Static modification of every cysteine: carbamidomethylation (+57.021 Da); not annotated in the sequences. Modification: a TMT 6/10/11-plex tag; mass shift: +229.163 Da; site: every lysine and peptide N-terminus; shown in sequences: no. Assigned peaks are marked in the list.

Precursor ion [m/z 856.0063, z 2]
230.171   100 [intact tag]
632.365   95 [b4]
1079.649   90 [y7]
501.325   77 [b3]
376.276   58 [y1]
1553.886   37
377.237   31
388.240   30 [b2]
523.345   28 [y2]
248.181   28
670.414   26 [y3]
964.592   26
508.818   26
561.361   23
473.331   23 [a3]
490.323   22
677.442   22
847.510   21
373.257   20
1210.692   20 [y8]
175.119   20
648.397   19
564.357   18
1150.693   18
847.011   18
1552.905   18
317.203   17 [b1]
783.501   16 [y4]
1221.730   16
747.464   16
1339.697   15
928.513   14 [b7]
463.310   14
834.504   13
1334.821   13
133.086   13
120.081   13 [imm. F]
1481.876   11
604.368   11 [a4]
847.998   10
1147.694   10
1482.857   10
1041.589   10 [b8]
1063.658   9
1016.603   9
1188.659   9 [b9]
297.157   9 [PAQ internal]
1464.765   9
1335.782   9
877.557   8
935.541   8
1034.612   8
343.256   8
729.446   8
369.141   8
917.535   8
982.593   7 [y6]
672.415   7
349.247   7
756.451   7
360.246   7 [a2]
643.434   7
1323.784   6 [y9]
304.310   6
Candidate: SALMPAQLFFK - 99%
Modified residues: only the fixed ones
Chemical formula: C76[13C]8H133N15[15N]2O18S
Precursor mass error: +2.1 ppm
Bonds covered: 9 of 10
Protein: Phosphatidylinositol 3-kinase catalytic subunit type 3 (Pik3c3, O88763)
Protein positions: 614-624
Taxon: Rattus norvegicus
Residues the ladder does not order: A6-Q7
Probably mixed in: FLASVSTVLTSK (2+, m/z 856.03): y2 463.310, b2 490.323, b3 561.361, y3 564.357, b4 648.397, y4 677.442, b5 747.464, y6 877.557, b7 935.541, y7 964.592, b8 1034.612, y8 1063.658, b9 1147.694, y9 1150.693, y10 1221.730, b11 1335.782

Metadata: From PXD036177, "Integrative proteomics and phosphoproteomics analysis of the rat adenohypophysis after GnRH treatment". The sample originates from Rattus norvegicus. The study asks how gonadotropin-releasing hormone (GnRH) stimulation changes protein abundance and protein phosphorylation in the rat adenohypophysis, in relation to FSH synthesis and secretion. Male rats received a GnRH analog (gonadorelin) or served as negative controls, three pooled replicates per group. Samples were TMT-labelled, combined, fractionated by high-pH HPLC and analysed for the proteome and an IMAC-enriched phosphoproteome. Experimental condition: material: adenohypophysis; multiplexed conditions: negative control and GnRH (gonadorelin) treated. The proteins were cleaved with trypsin. These are HCD spectra acquired on Q Exactive HF.